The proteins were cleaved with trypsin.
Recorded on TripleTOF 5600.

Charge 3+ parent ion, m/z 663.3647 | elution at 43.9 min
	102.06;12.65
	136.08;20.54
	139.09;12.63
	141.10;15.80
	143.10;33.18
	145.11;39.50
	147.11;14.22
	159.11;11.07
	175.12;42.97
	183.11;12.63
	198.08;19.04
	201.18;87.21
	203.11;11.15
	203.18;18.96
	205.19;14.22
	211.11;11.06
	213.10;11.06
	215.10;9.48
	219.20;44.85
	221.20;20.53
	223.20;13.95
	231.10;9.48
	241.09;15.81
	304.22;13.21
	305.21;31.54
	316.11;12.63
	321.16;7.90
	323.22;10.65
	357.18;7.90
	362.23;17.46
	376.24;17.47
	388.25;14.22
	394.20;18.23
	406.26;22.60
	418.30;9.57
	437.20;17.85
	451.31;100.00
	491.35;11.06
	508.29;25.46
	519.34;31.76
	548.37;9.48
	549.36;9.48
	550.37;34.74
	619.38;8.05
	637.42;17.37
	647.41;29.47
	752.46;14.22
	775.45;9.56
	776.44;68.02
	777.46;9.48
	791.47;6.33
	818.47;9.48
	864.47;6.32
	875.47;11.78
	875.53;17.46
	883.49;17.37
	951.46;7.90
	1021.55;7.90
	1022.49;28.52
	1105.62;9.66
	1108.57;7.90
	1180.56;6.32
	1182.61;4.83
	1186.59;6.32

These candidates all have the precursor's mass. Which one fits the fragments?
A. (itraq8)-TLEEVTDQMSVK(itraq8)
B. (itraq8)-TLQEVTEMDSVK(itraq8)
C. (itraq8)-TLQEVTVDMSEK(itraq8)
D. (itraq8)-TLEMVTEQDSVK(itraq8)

The peptide is (itraq8)-TLQEVTEMDSVK(itraq8) (B).

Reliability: secure, 99%
Ions assigned:
imm(E) 102.06
cleaved tag 305.21
int. QEV 357.18
b1 406.26
y1 451.31
a2 491.35
b2 519.34
y3 637.42
b3 647.41
y4 752.46
b4 776.44
b5 875.53
y5 883.49
b7 1105.62